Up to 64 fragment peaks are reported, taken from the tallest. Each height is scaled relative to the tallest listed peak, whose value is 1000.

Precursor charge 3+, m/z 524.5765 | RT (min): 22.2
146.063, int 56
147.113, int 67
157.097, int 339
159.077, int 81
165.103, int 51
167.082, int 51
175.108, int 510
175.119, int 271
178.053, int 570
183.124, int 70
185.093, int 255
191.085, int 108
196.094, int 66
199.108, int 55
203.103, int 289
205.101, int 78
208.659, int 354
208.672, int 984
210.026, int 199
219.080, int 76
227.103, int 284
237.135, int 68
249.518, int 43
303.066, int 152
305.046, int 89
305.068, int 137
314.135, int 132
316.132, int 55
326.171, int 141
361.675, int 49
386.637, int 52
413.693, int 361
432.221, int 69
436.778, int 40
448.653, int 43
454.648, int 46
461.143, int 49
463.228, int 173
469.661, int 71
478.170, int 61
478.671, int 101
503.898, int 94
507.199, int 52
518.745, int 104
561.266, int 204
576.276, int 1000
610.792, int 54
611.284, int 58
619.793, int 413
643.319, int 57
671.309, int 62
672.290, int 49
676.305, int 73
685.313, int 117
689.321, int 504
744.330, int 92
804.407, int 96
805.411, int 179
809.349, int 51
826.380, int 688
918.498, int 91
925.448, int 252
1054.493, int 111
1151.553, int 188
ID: TTMSPEVHQEQER [very high]
Mods: none
Chemical formula: C63H102N20O25S
Monoisotopic mass: 1570.7046 Da
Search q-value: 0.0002
Taxon: Mus musculus
Measured neutral mass: 1570.708 Da
Residues the ladder does not order: Q11-E12
Peak assignments: y1 +R 175.12, y3 +QE 432.22, y4 +E 561.27, y5 +Q 689.32, y6 +H 826.38, y6++ 413.69, y7 +V 925.45, y7++ 463.23, y8 +E 1054.49, y9 +P 1151.55, y9++ 576.28, y10++ +S 619.79, y11++ +M 685.31, b2 +TT 203.10, y5-H2O 671.31, y5-NH3 672.29, y6-NH3 809.35, y8-H2O++ 518.75, y10-H2O++ 610.79, y10-NH3++ 611.28, y11-H2O++ 676.31, b2-H2O 185.09, b3-H2O 316.13, a2 175.11, int MS-CO 191.09, int PE-CO 199.11, int MS 219.08, int PE 227.10, int VH 237.14, int SPE 314.14, int PEV 326.17

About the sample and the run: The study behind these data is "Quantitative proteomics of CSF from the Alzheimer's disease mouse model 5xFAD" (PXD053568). Organism: Mus musculus. Recorded for this sample: material: cerebrospinal fluid. Protease used: trypsin. For these measurements the instrument was Q Exactive HF and fragmentation was done by HCD.